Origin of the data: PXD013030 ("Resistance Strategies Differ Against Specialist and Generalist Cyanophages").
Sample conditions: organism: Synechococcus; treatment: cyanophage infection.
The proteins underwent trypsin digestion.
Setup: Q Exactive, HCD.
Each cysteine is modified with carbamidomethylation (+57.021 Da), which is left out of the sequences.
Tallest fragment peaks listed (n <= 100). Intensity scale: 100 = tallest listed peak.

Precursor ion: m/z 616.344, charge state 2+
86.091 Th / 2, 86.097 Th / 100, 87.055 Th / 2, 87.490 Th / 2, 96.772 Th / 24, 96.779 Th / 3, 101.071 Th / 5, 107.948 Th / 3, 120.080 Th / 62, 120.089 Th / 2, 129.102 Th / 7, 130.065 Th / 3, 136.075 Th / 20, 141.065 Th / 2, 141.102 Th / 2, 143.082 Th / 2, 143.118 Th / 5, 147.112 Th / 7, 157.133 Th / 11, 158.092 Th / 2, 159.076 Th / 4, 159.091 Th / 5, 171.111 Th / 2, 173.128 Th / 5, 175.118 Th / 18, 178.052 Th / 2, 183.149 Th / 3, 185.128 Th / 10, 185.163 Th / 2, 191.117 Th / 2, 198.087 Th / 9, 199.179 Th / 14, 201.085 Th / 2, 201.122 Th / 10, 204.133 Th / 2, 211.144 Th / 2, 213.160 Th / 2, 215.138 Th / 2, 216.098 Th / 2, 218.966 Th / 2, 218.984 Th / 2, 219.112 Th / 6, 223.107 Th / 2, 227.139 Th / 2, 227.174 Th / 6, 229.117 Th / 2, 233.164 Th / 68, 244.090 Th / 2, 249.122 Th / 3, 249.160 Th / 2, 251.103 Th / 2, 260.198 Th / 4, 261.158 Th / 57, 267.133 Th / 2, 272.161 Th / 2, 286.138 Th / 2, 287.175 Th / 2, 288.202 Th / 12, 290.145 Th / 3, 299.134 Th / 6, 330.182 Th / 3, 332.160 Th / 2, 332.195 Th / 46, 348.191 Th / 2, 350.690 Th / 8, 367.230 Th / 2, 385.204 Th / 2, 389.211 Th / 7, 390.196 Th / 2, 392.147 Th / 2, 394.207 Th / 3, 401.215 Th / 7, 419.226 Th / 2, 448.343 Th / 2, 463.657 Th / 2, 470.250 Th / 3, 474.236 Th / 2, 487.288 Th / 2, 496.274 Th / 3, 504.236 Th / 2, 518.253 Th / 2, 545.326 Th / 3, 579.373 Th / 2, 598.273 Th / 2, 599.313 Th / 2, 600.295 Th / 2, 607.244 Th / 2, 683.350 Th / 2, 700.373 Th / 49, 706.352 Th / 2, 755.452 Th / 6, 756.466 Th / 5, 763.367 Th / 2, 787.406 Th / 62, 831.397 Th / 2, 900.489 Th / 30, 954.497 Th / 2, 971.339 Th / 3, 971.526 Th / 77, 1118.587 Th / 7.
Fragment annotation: 175.118 -> y1 | 288.202 -> y2 | 700.373 -> y5 | 350.690 -> y5^2 | 787.406 -> y6 | 394.207 -> y6^2 | 900.489 -> y7 | 971.526 -> y8 | 1118.587 -> y9 | 261.158 -> b2 | 332.195 -> b3 | 158.092 -> y1-NH3 | 683.350 -> y5-NH3 | 385.204 -> y6-H2O^2 | 954.497 -> y8-NH3 | 233.164 -> a2 | 157.133 -> internal-AL-CO | 173.128 -> internal-LS-CO | 185.128 -> internal-AL | 191.117 -> internal-FA-CO | 201.122 -> internal-LS | 219.112 -> internal-FA | 272.161 -> internal-ALS | 419.226 -> internal-FALS | 86.097 -> imm L/I | 120.080 -> imm F | 159.091 -> imm W
Rank 1: LFALSPWELR (confident, 99%)
Matched intensity: 72%
Bond coverage: 7 of 9
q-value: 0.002
Observed mass: 1230.673 Da
Stretches of unproven order: P6-E8